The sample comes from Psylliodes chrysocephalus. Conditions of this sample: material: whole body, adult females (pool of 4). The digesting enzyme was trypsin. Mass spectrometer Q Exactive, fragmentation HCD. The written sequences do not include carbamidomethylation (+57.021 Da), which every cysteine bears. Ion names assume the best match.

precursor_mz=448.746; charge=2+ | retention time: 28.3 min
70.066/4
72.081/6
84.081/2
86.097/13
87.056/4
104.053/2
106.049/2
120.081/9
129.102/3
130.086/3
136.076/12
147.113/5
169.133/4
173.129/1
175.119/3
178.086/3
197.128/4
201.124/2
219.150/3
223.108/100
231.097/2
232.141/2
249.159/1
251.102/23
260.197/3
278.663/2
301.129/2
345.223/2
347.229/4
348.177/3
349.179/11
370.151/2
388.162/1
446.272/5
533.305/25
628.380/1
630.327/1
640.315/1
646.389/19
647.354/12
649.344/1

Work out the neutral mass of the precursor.
It is 895.477 Da, since (m/z − 1.00728) × 2 gives that value.

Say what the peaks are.
86.097 imm. L/I, 136.076 imm. Y, 173.129 int. LS-CO, 175.119 y1, 201.124 int. LS, 223.108 a2, 232.141 y2, 251.102 b2, 345.223 y3, 446.272 y4, 533.305 y5, 628.380 y6-H2O, 646.389 y6

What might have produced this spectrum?
SYLSTLGR 99%